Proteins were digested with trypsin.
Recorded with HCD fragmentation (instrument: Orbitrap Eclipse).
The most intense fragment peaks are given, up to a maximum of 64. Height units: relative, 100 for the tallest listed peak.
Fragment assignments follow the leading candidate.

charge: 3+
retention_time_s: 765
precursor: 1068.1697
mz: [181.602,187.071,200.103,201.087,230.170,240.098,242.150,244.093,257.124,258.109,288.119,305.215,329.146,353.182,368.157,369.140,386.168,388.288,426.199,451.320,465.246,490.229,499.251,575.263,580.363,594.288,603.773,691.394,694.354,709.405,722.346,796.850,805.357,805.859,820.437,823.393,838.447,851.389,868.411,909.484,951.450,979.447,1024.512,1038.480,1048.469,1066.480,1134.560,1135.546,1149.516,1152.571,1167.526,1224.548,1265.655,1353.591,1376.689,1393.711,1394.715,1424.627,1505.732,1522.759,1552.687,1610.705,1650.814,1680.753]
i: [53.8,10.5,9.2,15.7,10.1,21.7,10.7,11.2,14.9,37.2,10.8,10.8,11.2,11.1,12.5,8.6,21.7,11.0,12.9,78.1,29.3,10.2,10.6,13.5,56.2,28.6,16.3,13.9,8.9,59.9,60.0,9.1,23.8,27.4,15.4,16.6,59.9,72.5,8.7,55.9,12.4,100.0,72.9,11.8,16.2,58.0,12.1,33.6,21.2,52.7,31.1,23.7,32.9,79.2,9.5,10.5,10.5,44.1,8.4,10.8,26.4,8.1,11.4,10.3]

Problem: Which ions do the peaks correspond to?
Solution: 979.447 -> b5; 1353.591 -> b9; 451.320 -> y1; 1024.512 -> y6; 851.389 -> b4; 722.346 -> b3; 838.447 -> y4; 709.405 -> y3; 1066.480 -> b6; 580.363 -> y2; 909.484 -> y5; 1152.571 -> y7; 1424.627 -> b10; 258.109 -> internal EQ; 1135.546 -> y7-NH3; 1265.655 -> y8; 1167.526 -> b7; 465.246 -> b1; 594.288 -> b2; 1552.687 -> b11; 1224.548 -> b8; 240.098 -> internal EQ-H2O; 386.168 -> internal QEQ; 1149.516 -> b7-H2O; 823.393 -> a4; 1048.469 -> b6-H2O; 201.087 -> internal EA; 820.437 -> y4-H2O; 257.124 -> internal AQG; 691.394 -> y3-H2O; 368.157 -> internal QEQ-H2O; 951.450 -> a5; 1134.560 -> y7-H2O; 1038.480 -> a6; 1650.814 -> y12; 244.093 -> internal QD; 329.146 -> internal EAQ; 305.215 -> tag ion; 1522.759 -> y10; 288.119 -> internal TGE; 242.150 -> internal QL; 499.251 -> internal EQLQ; 187.071 -> internal GE; 1394.715 -> y9 M+1; 1393.711 -> y9; 1680.753 -> b13; 1376.689 -> y9-NH3; 200.103 -> internal AQ; 694.354 -> a3; 1505.732 -> y10-NH3

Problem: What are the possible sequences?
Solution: [TMTpro]-C[Carbamidomethyl]EQEQSTGEAQGAEQLQDAEEEK[TMTpro] - secure, 99%

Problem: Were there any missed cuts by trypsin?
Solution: None.

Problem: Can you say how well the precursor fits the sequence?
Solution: m/z calculated: 1068.1694. Resulting error: +0.2 ppm.

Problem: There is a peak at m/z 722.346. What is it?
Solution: It is b3 at m/z 722.346: the first 3 residues (CEQ), charge 1+.